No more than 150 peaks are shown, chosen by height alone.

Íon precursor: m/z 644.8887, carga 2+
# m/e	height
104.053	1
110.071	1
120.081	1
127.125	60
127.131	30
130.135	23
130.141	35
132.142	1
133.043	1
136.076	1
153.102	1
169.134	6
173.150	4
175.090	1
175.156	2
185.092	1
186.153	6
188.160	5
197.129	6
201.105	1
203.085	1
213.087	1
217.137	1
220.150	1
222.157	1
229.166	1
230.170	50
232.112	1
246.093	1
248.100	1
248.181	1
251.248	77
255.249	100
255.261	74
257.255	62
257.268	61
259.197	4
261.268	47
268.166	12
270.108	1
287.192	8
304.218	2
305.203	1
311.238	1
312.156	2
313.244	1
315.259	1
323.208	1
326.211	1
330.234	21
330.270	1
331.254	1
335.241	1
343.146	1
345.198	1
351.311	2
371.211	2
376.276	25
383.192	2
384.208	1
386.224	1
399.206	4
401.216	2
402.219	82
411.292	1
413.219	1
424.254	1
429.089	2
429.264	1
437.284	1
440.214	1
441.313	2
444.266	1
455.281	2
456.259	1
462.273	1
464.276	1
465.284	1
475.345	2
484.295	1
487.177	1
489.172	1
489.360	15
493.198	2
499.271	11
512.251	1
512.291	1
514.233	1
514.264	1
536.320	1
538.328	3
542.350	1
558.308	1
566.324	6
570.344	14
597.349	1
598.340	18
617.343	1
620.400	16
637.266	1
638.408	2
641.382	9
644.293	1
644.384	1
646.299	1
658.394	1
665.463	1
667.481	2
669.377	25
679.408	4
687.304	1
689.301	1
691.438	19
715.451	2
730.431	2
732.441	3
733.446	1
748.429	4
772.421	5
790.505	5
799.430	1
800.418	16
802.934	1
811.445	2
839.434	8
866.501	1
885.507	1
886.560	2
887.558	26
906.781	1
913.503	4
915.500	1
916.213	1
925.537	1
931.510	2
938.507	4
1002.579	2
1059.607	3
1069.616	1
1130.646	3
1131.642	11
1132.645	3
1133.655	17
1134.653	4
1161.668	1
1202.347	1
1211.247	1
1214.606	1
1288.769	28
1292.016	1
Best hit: [+229.1629]-GDPVAMLK[+229.1629]
Estimated confidence: confident, 99%
Monoisotopic mass: 1287.7626 Da
Peak labels: 376.276 -> y1, 489.360 -> y2, 620.400 -> y3, 691.438 -> y4, 790.505 -> y5, 887.558 -> y6, 1002.579 -> y7, 287.192 -> b1, 402.219 -> b2, 499.271 -> b3, 598.340 -> b4, 669.377 -> b5, 800.418 -> b6, 913.503 -> b7, 384.208 -> b2-H2O, 259.197 -> a1, 570.344 -> a4, 641.382 -> a5, 772.421 -> a6, 885.507 -> a7, 1288.769 -> p, 268.166 -> int(PVA), 312.156 -> int(DPV), 383.192 -> int(DPVA), 399.206 -> int(PVAM), 512.291 -> int(PVAML), 104.053 -> imm M, 230.170 -> cleaved tag, 127.125 -> reporter, 127.131 -> reporter, 130.135 -> reporter, 130.141 -> reporter

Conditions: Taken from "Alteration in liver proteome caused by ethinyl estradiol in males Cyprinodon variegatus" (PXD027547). The sample under study is from Cyprinodon variegatus. Sample details: run type: fraction series; material: liver; sex: male; TMT mix: 5 ethinyl estradiol 100 ng/L pools and 5 solvent control (DMSO) pools; time: 7 days exposure. Cleavage enzyme: trypsin. Mass spectrometer used: LTQ Orbitrap Elite.